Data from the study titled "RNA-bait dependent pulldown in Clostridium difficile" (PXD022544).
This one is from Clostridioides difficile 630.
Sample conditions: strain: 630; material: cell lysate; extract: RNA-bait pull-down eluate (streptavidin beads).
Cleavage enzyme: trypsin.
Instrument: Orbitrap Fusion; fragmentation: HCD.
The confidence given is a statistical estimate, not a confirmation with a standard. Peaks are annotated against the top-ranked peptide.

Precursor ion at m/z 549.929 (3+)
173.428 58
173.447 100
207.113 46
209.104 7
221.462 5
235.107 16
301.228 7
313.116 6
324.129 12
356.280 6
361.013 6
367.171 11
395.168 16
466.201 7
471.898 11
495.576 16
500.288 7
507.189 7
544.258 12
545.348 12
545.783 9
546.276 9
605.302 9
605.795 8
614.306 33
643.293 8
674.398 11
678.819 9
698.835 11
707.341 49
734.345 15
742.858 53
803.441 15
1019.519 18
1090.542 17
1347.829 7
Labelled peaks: 545.348 (y4), 674.398 (y5 +E), 803.441 (y6 +E), 1019.519 (y8 +TD), 1090.542 (y9 +A), 545.783 (y9++), 614.306 (y10++ +H), 678.819 (y11++ +E), 707.341 (y12++ +G), 471.898 (y12+++), 742.858 (y13++ +A), 495.576 (y13+++), 235.107 (b2 +YA), 605.302 (y10-H2O++), 605.795 (y10-NH3++), 698.835 (y12-NH3++), 734.345 (y13-NH3++), 207.113 (a2), 544.258 (precursor-NH3+++), 209.104 (internal HA), 324.129 (internal GEH), 395.168 (internal AGEH)
Possible identities:
#1 YAGEHATDEENRKK: 99%
Elemental formula: C68H106N22O26
Calculated mass: 1646.7649 Da
Intensity explained: 62%
Bonds covered: 9 of 13
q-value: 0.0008
From protein: Multifunctional fusion protein (rph, Q180F2)
Species: Clostridioides difficile
Measured neutral mass: 1646.765 Da
Residues the ladder does not order: T7-D8, N11-K14